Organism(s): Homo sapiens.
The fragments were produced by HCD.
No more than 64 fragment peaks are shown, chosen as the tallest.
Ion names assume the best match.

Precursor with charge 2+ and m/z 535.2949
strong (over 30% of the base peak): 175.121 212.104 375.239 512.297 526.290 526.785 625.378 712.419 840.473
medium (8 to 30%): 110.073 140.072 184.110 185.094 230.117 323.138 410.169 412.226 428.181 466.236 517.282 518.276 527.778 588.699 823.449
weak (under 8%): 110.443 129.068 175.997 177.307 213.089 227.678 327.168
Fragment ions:
mz,ion
175.12,y1+ +R
375.24,y3+ +SL
512.30,y4+ +H
625.38,y5+ +L
712.42,y6+ +S
840.47,y7+ +Q
230.12,b2+ +QT
823.45,y7-NH3+
412.23,y7-NH3++
212.10,b2-H2O+
213.09,b2-NH3+
428.18,b4-NH3+
526.29,parent-H2O++
526.79,parent-NH3++
110.07,H immonium
Top hit: QTQSLHSLR, high
PTMs: none | Chemical formula: C44H76N16O15 | Theoretical neutral mass: 1068.5676 Da | Protein: DNA fragmentation factor subunit alpha (DFFA, O00273) | Taxon: Homo sapiens | Observed mass: 1068.575 Da